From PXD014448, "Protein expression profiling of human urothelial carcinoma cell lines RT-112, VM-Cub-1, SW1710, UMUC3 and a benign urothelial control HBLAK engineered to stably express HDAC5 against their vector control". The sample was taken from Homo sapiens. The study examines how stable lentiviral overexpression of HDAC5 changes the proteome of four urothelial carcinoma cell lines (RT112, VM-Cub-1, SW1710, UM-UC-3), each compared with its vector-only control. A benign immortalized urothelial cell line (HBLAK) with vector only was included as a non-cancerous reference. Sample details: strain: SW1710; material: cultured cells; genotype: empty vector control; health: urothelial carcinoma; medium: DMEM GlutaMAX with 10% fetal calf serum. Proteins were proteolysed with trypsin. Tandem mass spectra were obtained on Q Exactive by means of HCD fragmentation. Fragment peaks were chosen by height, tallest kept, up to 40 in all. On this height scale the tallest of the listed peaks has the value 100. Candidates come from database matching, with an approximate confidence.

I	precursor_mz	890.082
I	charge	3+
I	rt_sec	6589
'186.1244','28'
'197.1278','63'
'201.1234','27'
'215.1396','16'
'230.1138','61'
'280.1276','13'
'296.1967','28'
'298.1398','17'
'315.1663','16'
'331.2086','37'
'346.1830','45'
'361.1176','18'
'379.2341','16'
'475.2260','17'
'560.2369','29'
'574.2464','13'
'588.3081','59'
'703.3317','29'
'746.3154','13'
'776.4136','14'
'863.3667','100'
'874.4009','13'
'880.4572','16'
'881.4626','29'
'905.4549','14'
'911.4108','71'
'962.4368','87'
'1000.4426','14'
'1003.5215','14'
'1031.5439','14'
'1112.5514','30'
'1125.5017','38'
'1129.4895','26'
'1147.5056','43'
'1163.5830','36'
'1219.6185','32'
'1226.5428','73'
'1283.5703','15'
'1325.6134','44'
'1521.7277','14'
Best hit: [Carbamidomethyl]-KEPEAFDWSPVVTYVC[Carbamidomethyl]DLEGNR
Reliability: 75%
Other possibilities: K[Carbamidomethyl]EPEAFDWSPVVTYVC[Carbamidomethyl]DLEGNR, probability 10%
Same sequence; the site is what is uncertain.
From protein: Nicotinamide N-methyltransferase (NNMT, P40261)
Location: 100-121
Species: Homo sapiens
Precursor neutral mass: 2667.224 Da
Annotated peaks, assuming the first: {"863.3667": "y7", "962.4368": "y8", "1226.5428": "y10", "197.1278": "int PV", "588.3081": "y5", "346.1830": "y3", "1325.6134": "y11", "1147.5056": "b9", "1125.5017": "y9", "560.2369": "int PEAFD", "703.3317": "y6", "186.1244": "b1", "296.1967": "int PVV", "201.1234": "int VT", "1129.4895": "b9-H2O", "475.2260": "y4", "298.1398": "b2-NH3", "315.1663": "b2", "1521.7277": "y13", "874.4009": "b7", "746.3154": "int PEAFDW"}